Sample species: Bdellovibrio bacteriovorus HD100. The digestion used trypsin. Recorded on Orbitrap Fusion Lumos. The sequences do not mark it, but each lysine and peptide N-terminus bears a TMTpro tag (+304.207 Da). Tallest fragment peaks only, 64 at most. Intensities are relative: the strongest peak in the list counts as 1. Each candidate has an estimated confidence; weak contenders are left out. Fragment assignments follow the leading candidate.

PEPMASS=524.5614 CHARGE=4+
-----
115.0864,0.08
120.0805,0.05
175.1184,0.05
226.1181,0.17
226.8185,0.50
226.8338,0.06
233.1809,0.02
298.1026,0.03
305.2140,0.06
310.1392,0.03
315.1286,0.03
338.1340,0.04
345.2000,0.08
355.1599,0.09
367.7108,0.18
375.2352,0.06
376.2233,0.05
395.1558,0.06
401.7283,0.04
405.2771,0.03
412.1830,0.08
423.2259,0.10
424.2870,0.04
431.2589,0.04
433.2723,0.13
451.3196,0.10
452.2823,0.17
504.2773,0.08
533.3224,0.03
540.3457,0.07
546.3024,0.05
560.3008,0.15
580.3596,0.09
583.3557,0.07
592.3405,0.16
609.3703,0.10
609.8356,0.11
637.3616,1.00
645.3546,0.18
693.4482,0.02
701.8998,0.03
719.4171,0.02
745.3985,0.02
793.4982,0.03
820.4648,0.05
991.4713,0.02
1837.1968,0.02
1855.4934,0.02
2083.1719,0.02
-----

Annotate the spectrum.
b9²⁺ 645.3546, b7²⁺ 560.3008, b8²⁺ 609.8356, y1 451.3196, y2 580.3596, whole tag 305.2140, b5²⁺ 431.2589, b10²⁺ 701.8998, y3 693.4482

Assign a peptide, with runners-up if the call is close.
RALTDEEVALLEK (99%)

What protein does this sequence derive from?
Bacterial transferase family protein (Bd2082, Q6MLD0), residues 145 to 157.

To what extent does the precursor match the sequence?
The expected m/z is 524.5618, making the error -0.8 ppm.

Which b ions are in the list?
b5, b7, b8, b9 and b10.

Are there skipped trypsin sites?
1 found, after R1.